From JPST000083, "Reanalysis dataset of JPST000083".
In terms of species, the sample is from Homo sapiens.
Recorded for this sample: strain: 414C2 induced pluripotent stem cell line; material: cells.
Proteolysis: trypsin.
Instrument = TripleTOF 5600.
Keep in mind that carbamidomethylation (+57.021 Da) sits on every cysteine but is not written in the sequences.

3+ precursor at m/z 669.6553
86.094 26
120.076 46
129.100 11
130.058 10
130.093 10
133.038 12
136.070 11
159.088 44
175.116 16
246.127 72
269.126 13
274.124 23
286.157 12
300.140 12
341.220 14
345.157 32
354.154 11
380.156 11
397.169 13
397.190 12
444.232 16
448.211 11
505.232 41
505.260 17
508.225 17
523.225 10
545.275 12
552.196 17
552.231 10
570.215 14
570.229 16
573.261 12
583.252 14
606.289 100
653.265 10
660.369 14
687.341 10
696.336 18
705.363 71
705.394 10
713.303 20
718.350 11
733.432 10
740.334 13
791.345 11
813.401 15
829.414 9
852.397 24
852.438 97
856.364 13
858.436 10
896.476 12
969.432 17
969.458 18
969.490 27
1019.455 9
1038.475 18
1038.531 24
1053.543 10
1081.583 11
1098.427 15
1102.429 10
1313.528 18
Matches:
#1 CIAVEPGNQWFVTGSADR, probability 0.99
Monoisotopic mass: 2005.9316 Da | Error: +6.2 ppm | Share of listed intensity explained: 45% | Backbone bonds with an ion: 11 of 17 | Species: Homo sapiens | Order not fixed by the main ion series: C1-I2, P6-Q9, S15-D17
Annotation:
Imm-L/I	86.094
y1	175.116
a2	246.127
int PGN	269.126
b2	274.124
b3	345.157
b4	444.232
y4	448.211
y5	505.232
a5	545.275
b5	573.261
y6	606.289
y7-H2O	687.341
y7	705.363
y8	852.438
b9	969.458